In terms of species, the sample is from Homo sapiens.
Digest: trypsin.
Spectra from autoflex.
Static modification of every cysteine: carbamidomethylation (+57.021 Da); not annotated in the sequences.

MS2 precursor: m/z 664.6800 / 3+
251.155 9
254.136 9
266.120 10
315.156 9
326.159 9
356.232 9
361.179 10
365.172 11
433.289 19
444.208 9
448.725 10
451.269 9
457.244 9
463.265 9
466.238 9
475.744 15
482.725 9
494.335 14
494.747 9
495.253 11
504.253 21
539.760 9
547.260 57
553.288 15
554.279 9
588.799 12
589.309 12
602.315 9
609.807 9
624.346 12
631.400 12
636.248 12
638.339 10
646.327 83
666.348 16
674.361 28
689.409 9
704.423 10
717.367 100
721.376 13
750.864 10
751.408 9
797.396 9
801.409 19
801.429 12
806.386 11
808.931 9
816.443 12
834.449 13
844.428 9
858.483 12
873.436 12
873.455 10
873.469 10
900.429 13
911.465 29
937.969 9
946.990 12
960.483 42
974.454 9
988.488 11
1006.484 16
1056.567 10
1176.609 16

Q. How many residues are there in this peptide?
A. It has 19 residues.

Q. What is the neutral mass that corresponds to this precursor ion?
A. 1991.018 Da. Working: subtract the proton mass 1.00728 from the m/z, then multiply by 3.

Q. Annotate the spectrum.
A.
315.16,y5-NH3++
361.18,y3
494.34,b5
547.26,y4
588.80,b12++
631.40,b6
638.34,b13++
646.33,y5
717.37,y6
797.40,y15-H2O++
806.39,y15++
816.44,y7
873.46,y8
911.47,y17++
937.97,y18-H2O++
946.99,y18++
960.48,y9
1176.61,b12

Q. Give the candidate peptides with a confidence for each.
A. VAPLLHANSESGVAVWEGR (high, 99%)

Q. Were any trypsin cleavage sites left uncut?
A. No missed cleavages.

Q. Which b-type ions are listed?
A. b5, b6, b12 and b13.